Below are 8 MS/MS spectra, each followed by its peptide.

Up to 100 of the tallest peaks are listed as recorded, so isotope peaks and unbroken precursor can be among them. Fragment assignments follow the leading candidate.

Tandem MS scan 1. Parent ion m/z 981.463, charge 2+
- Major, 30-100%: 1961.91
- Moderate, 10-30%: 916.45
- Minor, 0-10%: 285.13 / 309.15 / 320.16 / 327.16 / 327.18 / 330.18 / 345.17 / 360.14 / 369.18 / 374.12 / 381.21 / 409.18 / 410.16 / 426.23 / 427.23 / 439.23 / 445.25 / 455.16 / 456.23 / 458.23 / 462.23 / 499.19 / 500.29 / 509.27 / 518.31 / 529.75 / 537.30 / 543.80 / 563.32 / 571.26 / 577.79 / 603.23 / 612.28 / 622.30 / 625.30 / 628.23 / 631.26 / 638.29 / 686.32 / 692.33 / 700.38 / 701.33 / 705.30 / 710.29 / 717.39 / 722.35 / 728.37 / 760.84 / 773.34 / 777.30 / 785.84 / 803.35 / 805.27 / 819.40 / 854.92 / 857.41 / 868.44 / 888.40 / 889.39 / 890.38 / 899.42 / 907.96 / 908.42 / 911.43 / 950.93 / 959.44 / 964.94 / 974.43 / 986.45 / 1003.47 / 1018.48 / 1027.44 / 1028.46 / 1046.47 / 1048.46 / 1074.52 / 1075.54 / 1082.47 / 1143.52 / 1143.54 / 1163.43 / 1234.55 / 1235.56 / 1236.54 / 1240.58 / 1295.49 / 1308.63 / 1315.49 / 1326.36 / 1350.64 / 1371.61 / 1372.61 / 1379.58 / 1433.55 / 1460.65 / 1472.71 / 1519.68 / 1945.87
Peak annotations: 462.23 y4, 625.30 y5 +Y, 722.35 y6 +P, 819.40 y7 +P, 916.45 y8 +P, 1074.52 y10 +AS, 1234.55 y11 +C[Carbamidomethyl], 1371.61 y12 +H, 345.17 b4, 728.37 b7 +VFH, 888.40 b8 +C[Carbamidomethyl], 959.44 b9 +A, 1046.47 b10 +S, 1143.52 b11 +P, 1240.58 b12 +P, 899.42 y8-17, 986.45 y9-17, 327.16 b4-18, 426.23 b5-18, 1028.46 b10-18, 700.38 a7, 1018.48 a10, 1961.91 p
Match: GVSTVFHC[Carbamidomethyl]ASPPPYSNNK, probability 90%
Calculated mass: 1960.9101 Da | Source protein: Sterol-4-alpha-carboxylate 3-dehydrogenase, decarboxylating (Nsdhl, Q9R1J0) | Measured neutral mass: 1960.911 Da

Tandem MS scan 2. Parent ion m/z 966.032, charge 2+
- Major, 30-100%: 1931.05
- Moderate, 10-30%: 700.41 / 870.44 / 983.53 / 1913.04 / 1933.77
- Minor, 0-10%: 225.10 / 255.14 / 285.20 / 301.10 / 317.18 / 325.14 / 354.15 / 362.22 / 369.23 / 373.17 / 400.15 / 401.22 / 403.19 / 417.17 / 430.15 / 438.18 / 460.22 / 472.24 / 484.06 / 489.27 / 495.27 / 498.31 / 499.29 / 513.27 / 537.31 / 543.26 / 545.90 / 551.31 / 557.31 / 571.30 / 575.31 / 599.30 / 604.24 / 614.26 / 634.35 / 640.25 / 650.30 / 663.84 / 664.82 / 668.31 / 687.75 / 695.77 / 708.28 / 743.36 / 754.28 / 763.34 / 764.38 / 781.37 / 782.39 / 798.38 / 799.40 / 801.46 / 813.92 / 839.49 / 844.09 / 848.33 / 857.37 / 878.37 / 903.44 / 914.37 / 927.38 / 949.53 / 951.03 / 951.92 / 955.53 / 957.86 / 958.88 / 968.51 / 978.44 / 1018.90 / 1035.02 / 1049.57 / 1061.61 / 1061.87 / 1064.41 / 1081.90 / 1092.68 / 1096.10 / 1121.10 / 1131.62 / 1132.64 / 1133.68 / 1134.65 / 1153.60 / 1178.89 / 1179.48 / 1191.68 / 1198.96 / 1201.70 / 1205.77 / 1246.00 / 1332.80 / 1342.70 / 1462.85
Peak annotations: 700.41 y6, 801.46 y7 +T, 1061.61 y9 +LF, 1132.64 y10 +A, 225.10 b2 +HS, 599.30 b5 +FVQ, 799.40 b7 +SL, 870.44 b8 +A, 983.53 b9 +L, 255.14 y2-17, 354.15 b3-18, 668.31 b6-18, 782.39 b7-17, 571.30 a5, 955.53 a9
Match: HSFVQSLALFTPALFPR, probability 90%
Calculated mass: 1930.0465 Da | Source protein: Angiotensinogen (Agt, P11859) | Measured neutral mass: 1930.049 Da

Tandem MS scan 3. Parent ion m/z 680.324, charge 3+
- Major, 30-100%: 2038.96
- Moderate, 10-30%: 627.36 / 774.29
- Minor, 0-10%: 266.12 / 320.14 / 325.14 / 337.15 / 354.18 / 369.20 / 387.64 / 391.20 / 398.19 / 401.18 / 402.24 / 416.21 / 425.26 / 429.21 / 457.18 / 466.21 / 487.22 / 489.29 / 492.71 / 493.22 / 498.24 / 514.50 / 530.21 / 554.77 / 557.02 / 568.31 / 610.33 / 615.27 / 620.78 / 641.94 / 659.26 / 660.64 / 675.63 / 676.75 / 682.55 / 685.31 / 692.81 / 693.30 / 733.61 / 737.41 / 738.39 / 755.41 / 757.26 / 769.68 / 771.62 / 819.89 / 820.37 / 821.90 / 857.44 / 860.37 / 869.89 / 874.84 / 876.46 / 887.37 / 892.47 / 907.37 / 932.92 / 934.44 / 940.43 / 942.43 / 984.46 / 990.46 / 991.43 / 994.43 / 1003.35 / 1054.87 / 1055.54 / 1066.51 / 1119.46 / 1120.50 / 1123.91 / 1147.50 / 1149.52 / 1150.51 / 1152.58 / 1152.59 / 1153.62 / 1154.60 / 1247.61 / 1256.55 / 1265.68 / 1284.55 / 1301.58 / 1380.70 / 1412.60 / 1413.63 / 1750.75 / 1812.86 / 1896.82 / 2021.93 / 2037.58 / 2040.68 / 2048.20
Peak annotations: 627.36 y5, 755.41 y6 +Q, 892.47 y7 +H, 1055.54 y8 +Y, 1152.59 y9 +P, 1265.68 y10 +I, 1380.70 y11 +D, 819.89 y13^2 +EE, 401.18 b3 +RED, 530.21 b4 +E, 659.26 b5 +E, 774.29 b6 +D, 387.64 b6^2, 887.37 b7 +I, 492.71 b8^2 +P, 1147.50 b9 +Y, 1284.55 b10 +H, 1412.60 b11 +Q, 932.92 b15^2, 610.33 y5-17, 738.39 y6-17, 757.26 b6-17, 1256.55 a10, 2038.96 p, 266.12 internal HQ, 354.18 internal QPQ
Match: REDEEDIPYHQPQQVR, probability 90%
Calculated mass: 2037.9504 Da | Source protein: IQ domain-containing protein N (Iqcn, A0A1D5RMD1) | Measured neutral mass: 2037.950 Da

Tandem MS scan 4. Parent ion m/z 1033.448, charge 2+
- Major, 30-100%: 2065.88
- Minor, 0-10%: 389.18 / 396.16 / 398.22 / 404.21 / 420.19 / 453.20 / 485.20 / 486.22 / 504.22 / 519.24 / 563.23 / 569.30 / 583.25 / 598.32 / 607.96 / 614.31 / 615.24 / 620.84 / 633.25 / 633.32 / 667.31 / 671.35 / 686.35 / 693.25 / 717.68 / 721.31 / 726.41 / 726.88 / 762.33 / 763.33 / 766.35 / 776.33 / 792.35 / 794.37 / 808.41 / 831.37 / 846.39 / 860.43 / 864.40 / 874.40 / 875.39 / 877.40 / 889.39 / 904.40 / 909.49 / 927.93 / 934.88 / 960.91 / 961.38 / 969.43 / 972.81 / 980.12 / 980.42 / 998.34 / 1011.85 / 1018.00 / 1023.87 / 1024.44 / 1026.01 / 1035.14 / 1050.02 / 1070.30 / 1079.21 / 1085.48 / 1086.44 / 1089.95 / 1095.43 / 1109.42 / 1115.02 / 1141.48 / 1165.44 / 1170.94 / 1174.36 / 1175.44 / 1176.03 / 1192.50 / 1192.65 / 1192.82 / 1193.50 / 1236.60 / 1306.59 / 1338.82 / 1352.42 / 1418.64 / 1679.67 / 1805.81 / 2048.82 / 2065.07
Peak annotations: 404.21 y4, 519.24 y5 +D, 792.35 y7 +C[Carbamidomethyl]I, 980.42 y9 +GM, 1095.43 y10 +D, 1192.50 y11 +P, 1805.81 y16, 389.18 b3 +MEK, 504.22 b4 +D, 633.25 b5 +E, 874.40 b7 +QI, 614.31 y6-18, 615.24 b5-18, 1024.44 p-18^2, 2065.88 p, 1193.50 y11 M+1
Match: MEKDEQIPDGMC[Carbamidomethyl]IDAEGK, probability 90%
Calculated mass: 2064.8802 Da | Source protein: Regucalcin (Rgn, Q64374) | Measured neutral mass: 2064.881 Da

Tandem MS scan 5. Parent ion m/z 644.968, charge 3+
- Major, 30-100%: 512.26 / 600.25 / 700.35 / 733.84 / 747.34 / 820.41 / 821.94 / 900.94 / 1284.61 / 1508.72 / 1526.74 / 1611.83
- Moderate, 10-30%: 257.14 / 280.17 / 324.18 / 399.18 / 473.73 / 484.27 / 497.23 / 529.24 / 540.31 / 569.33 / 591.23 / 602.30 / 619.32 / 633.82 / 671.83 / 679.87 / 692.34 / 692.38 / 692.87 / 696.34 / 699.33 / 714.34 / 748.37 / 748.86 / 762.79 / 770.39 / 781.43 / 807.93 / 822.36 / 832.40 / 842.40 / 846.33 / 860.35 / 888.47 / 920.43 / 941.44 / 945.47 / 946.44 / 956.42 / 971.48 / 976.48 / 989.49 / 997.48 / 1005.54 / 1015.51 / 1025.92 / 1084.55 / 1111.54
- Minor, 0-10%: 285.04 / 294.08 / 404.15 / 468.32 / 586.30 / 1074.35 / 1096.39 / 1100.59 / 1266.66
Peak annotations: 294.08 y2 +C[Carbamidomethyl]D, 591.23 y5 +PSI, 747.34 y6 +R, 512.26 b4, 696.34 b6 +PS, 671.83 b11^2, 1526.74 b13 +PS, 820.41 b14^2 +I, 529.24 y9-17^2, 956.42 b8-17, 1508.72 b13-18, 484.27 a4, 399.18 internal NFH
Match: LNFHPSYNVNRPSIC[Carbamidomethyl]D, probability 90%
Calculated mass: 1931.8948 Da | Source protein: Piercer of microtubule wall 1 protein (Pierce1, Q5BN45) | Measured neutral mass: 1931.882 Da

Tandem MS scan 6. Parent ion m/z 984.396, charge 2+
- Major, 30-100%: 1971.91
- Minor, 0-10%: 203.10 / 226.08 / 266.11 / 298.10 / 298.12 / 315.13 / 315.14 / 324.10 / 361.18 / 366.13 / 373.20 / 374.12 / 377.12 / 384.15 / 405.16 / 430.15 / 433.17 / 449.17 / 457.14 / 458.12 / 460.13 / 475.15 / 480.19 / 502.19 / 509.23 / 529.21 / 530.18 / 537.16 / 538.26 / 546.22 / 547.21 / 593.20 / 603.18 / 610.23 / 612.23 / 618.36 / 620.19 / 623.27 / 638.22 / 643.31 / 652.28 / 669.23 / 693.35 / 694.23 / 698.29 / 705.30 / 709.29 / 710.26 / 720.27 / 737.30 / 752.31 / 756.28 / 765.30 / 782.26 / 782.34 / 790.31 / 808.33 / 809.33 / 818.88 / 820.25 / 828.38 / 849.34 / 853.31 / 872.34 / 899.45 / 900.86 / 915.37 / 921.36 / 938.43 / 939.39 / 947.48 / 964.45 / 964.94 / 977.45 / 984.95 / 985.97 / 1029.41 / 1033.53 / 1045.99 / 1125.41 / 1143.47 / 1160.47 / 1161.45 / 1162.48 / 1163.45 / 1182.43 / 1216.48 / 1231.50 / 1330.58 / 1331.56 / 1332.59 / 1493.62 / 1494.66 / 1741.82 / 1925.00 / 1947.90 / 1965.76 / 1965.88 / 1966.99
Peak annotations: 623.27 y5, 752.31 y6 +E, 915.37 y7 +Y, 1029.41 y8 +N, 1160.47 y9 +M, 1231.50 y10 +A, 1330.58 y11 +V, 1493.62 y12 +Y, 315.13 b3 +ENA, 475.15 b4 +C[Carbamidomethyl], 638.22 b5 +Y, 737.30 b6 +V, 808.33 b7 +A, 939.39 b8 +M, 1216.48 b10 +NY, 226.08 b2-18, 298.10 b3-17, 457.14 b4-18, 458.12 b4-17, 720.27 b6-17, 790.31 b7-18, 921.36 b8-18, 610.23 a5, 709.29 a6
Match: ENAC[Carbamidomethyl]YVAMNYEDEMTK, probability 90%
Calculated mass: 1966.7747 Da | Source protein: Actin-related protein T3 (Actrt3, Q8BXF8) | Measured neutral mass: 1966.777 Da

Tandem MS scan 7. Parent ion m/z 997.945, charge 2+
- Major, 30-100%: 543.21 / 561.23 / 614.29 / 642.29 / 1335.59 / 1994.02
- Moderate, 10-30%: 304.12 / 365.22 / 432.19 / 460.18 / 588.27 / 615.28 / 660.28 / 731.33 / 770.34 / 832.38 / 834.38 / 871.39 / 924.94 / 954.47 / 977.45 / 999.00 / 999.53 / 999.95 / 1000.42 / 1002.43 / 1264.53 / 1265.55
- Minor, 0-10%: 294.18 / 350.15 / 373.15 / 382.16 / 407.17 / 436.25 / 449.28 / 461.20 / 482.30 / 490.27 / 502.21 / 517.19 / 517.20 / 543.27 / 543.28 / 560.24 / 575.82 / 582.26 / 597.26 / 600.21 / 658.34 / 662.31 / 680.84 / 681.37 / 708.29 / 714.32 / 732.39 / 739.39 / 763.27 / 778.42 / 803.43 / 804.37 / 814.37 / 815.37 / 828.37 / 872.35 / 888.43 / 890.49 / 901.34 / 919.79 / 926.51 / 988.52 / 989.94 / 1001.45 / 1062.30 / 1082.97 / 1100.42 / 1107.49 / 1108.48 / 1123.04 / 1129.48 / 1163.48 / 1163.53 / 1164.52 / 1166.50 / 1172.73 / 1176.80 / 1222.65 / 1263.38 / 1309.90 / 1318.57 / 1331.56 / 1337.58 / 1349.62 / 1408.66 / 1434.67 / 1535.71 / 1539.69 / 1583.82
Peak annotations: 294.18 y2 +FK, 365.22 y3 +A, 436.25 y4 +A, 871.39 y8, 1000.42 y9 +E, 1163.48 y10 +Y, 582.26 y10^2, 1264.53 y11 +T, 1335.59 y12 +A, 1434.67 y13 +V, 1535.71 y14 +T, 460.18 b4, 561.23 b5 +T, 731.33 b7 +VA, 832.38 b8 +T, 1318.57 y12-17, 543.21 b5-18, 642.29 b6-18, 714.32 b7-17, 814.37 b8-18, 977.45 b9-18, 304.12 a3, 432.19 a4
Match: [Gln->pyro-Glu]-QYGQTVATYESC[Carbamidomethyl]STAAFK, probability 99%
Calculated mass: 1993.8728 Da | Source protein: Carnitine O-palmitoyltransferase 2, mitochondrial (Cpt2, P52825) | Measured neutral mass: 1993.875 Da

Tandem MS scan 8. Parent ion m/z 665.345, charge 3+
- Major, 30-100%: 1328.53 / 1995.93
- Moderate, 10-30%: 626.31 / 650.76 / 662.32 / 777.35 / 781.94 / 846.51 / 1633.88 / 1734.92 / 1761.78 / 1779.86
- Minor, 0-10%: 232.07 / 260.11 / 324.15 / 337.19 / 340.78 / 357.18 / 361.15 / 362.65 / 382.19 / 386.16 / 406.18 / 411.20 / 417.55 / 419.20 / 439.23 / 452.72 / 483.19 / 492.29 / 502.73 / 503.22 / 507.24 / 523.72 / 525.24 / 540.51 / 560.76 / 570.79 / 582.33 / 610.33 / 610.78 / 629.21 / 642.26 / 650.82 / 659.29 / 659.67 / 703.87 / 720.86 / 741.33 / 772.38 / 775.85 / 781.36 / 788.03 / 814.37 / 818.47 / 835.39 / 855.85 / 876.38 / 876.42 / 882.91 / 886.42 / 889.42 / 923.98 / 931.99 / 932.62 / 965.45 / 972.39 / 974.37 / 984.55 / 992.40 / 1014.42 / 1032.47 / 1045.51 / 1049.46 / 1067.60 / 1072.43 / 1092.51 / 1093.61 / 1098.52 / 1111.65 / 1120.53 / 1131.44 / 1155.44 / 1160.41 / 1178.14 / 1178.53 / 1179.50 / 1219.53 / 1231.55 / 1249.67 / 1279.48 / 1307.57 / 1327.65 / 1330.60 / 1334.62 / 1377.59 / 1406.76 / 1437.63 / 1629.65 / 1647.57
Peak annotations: 846.51 y8, 492.29 y9^2 +H, 1406.76 y13, 703.87 y13^2, 781.94 y15^2 +GV, 1633.88 y16 +A, 1734.92 y17 +T, 931.99 y18^2 +Q, 260.11 b2 +MQ, 361.15 b3 +T, 1093.61 y10-18, 659.67 p-17^3
Match: MQTAGVTGHQHGSILSTLR, probability 90%
Calculated mass: 1993.0163 Da | Source protein: Mitochondrial coenzyme A transporter SLC25A42 (Slc25a42, Q8R0Y8) | Measured neutral mass: 1993.013 Da

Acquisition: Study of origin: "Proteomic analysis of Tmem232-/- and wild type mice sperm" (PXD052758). The sample analysed here came from Mus musculus. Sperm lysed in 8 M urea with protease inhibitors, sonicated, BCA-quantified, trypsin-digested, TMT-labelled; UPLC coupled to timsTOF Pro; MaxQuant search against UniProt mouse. The peptides come from proteins digested with trypsin. Spectrometer: timsTOF Pro. Where isotope peaks gave a fragment's charge, it was converted to its singly charged m/z.